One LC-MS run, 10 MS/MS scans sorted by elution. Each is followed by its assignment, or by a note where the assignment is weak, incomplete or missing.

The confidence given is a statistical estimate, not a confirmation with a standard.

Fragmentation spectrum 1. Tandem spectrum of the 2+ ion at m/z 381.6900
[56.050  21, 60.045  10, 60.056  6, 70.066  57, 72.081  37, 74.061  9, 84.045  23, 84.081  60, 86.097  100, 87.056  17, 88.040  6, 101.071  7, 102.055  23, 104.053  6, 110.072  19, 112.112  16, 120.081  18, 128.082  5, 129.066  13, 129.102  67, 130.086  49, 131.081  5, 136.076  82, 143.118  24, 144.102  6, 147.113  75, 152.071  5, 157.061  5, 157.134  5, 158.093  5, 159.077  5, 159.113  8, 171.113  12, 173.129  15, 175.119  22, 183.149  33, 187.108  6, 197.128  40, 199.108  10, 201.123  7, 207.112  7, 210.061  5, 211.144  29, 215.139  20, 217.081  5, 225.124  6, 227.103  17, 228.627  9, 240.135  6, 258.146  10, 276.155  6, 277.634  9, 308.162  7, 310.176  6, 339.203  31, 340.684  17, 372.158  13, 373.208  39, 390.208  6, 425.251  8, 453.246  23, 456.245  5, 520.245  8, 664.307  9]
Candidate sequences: none found

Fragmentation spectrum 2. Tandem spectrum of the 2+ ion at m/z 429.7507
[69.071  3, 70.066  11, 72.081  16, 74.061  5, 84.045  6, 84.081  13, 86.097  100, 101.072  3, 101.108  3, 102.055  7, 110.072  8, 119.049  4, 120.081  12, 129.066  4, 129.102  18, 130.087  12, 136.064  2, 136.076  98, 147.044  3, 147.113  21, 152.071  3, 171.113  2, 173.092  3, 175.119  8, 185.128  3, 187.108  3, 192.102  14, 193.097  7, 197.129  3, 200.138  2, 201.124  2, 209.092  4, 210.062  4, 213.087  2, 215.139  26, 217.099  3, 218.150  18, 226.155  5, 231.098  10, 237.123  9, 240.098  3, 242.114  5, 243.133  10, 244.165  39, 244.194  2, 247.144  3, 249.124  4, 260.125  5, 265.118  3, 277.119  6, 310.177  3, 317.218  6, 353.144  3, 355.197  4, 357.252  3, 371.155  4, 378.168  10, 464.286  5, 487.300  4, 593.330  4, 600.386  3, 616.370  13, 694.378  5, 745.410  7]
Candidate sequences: {"IESATLPK": "75%", "something else": "25%"}
Peak identities: 147.113 (y1), 244.165 (y2), 357.252 (y3), 616.370 (y6), 745.410 (y7), 243.133 (b2), 129.102 (y1-H2O), 130.087 (y1-NH3), 226.155 (y2-H2O), 694.378 (b7-H2O), 215.139 (a2), 242.114 (int SAT-H2O), 260.125 (int SAT), 70.066 (immonium P), 74.061 (immonium T), 84.045 (immonium E-H2O), 84.081 (immonium K-NH3), 86.097 (immonium L/I), 101.108 (immonium K), 102.055 (immonium E)

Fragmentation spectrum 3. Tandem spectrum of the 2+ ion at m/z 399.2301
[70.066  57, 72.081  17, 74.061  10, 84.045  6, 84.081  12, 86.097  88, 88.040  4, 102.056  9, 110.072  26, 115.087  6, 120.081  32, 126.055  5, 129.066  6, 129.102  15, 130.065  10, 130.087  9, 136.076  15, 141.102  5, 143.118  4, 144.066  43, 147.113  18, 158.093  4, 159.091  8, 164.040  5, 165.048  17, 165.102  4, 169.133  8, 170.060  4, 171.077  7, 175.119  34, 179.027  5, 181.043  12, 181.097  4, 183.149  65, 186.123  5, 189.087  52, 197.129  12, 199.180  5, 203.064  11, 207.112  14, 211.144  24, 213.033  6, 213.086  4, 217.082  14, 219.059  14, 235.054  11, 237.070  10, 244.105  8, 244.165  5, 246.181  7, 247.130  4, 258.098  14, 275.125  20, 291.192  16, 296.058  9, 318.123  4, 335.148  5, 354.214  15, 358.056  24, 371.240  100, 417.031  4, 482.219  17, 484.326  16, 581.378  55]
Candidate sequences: {"DTPLPVR": "55%", "something else": "45%"}
Peak identities: 175.119 (y1), 371.240 (y3), 484.326 (y4), 581.378 (y5), 291.192 (y5^2), 217.082 (b2), 158.093 (y1-NH3), 354.214 (y3-NH3), 88.040 (a1), 189.087 (a2), 169.133 (int PV-CO), 183.149 (int PL-CO), 197.129 (int PV), 211.144 (int PL), 70.066 (immonium P), 72.081 (immonium V), 74.061 (immonium T), 86.097 (immonium L/I)

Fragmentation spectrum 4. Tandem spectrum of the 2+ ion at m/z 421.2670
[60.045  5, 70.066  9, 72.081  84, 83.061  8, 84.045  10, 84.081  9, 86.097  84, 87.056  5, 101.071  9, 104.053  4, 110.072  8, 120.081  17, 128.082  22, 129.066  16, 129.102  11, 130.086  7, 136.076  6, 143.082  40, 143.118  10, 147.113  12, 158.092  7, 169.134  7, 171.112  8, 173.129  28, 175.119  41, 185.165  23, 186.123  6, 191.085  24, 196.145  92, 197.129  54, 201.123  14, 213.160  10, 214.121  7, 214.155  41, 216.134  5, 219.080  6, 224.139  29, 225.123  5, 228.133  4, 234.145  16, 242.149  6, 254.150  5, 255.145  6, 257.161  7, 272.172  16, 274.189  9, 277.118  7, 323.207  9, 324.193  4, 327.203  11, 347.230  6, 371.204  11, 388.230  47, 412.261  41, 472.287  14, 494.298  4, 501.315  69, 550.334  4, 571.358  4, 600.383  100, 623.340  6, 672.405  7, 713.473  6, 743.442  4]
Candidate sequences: {"QIVINVR": "98%"}
Mass error: +1.6 ppm; Bonds covered: 6 of 6
Peak identities: 175.119 (y1), 274.189 (y2), 388.230 (y3), 501.315 (y4), 600.383 (y5), 713.473 (y6), 242.149 (b2), 158.092 (y1-NH3), 257.161 (y2-NH3), 371.204 (y3-NH3), 224.139 (b2-H2O), 225.123 (b2-NH3), 323.207 (b3-H2O), 324.193 (b3-NH3), 550.334 (b5-H2O), 101.071 (a1), 214.155 (a2), 412.261 (p-H2O^2), 185.165 (int IV-CO), 186.123 (int NV-CO), 213.160 (int IV), 214.121 (int NV), 228.133 (int IN), 327.203 (int VIN), 72.081 (immonium V), 84.045 (immonium Q-NH3), 86.097 (immonium L/I), 87.056 (immonium N)
Probable second peptide in the scan: VATVSLPR/2 at m/z 421.76, with 171.112 (b2), 272.172 (y2), 472.287 (y4), 571.358 (y5), 672.405 (y6), 743.442 (y7)

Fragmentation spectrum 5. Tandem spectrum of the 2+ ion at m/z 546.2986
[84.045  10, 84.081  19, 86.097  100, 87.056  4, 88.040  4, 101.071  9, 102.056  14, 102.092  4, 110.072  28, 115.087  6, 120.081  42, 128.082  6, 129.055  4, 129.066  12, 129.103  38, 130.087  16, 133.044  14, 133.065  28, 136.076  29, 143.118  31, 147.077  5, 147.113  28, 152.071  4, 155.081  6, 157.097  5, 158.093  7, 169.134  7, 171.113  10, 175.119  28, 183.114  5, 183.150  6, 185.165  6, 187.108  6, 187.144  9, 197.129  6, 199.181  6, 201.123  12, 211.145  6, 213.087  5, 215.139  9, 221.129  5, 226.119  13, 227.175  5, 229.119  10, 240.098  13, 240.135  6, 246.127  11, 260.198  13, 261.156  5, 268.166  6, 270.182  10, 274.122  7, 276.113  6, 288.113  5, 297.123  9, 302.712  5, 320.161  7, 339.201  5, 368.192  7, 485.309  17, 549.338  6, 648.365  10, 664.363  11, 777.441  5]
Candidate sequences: not identified

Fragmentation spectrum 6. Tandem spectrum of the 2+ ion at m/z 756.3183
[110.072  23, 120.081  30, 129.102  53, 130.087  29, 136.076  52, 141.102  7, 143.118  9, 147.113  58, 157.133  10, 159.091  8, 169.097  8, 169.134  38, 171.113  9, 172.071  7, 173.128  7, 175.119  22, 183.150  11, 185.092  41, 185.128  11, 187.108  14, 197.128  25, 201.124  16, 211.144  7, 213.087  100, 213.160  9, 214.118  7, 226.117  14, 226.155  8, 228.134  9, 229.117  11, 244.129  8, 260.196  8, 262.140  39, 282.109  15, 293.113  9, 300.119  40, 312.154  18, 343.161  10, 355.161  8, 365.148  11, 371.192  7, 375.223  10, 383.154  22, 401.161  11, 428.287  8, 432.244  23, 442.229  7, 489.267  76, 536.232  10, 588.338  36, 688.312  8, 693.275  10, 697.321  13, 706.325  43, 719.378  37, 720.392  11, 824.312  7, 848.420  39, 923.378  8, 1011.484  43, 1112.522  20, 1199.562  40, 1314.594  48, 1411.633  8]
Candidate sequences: unidentified
Some peaks fit a peptide that may have been co-isolated: VPDSTYEMVGGLDK/2 at m/z 755.86, with 147.113 (y1), 197.128 (b2), 262.140 (y2), 312.154 (b3), 375.223 (y3), 432.244 (y4), 489.267 (y5), 588.338 (y6), 719.378 (y7), 848.420 (y8), 923.378 (b8), 1011.484 (y9), 1112.522 (y10), 1199.562 (y11), 1314.594 (y12), 1411.633 (y13)

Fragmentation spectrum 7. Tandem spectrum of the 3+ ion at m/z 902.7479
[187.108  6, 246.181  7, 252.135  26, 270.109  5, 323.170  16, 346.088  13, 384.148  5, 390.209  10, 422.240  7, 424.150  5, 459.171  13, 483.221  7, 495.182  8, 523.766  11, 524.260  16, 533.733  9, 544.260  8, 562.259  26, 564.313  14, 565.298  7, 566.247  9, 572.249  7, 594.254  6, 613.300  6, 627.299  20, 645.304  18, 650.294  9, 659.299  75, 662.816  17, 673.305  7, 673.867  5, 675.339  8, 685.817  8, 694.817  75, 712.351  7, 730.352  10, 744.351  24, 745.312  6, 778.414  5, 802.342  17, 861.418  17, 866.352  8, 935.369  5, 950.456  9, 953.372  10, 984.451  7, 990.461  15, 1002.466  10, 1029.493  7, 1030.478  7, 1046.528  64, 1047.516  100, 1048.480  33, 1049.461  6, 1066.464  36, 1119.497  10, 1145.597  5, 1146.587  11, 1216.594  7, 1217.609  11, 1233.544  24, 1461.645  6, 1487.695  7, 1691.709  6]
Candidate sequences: no peptide assigned

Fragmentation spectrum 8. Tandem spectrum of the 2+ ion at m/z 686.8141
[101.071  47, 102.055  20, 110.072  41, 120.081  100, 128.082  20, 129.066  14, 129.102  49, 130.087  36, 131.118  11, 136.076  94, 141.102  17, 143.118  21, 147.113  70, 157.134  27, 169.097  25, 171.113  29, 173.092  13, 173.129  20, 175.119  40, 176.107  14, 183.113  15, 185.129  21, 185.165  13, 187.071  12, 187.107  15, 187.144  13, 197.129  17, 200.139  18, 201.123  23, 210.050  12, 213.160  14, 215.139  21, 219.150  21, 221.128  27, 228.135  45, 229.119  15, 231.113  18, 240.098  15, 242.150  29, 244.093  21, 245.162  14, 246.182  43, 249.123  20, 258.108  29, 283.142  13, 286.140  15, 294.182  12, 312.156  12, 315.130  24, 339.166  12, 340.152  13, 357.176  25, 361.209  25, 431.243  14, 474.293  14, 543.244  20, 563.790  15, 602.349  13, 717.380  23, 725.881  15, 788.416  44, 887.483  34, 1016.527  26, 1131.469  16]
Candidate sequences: no peptide assigned

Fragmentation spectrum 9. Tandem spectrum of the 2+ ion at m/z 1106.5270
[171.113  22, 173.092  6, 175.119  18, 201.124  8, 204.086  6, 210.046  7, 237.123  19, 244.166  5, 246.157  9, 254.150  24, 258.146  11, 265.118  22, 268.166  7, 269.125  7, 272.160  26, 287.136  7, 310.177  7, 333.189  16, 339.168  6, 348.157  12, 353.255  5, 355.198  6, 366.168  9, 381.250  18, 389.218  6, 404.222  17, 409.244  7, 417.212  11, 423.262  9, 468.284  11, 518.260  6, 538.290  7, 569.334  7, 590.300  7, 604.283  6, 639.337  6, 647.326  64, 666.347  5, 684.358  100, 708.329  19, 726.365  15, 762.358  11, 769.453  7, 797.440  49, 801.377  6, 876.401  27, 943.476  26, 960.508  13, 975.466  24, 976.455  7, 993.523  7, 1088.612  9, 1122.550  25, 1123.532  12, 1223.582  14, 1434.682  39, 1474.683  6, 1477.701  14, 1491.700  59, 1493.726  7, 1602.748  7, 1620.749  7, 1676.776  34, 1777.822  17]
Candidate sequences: no peptide assigned

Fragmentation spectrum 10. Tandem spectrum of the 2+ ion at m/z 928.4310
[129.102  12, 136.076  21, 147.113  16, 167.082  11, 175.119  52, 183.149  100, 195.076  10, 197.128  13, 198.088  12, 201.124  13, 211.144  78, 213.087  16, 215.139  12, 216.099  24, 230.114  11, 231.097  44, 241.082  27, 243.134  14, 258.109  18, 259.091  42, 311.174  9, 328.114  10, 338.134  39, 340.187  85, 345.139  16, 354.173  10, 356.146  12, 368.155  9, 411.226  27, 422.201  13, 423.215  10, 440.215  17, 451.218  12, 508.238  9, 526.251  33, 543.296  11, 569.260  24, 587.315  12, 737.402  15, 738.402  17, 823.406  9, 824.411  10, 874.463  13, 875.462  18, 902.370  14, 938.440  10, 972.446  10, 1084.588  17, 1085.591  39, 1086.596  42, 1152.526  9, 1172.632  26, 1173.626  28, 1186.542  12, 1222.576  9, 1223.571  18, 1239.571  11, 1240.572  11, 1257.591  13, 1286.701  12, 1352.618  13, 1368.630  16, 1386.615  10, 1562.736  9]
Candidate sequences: no confident match

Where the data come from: Species in the dataset: Caenorhabditis elegans and Homo sapiens. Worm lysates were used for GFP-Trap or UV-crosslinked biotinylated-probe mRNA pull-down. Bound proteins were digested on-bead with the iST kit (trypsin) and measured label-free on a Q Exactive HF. Digested with trypsin. The mass spectrometer used was Q Exactive HF, with HCD as the fragmentation method.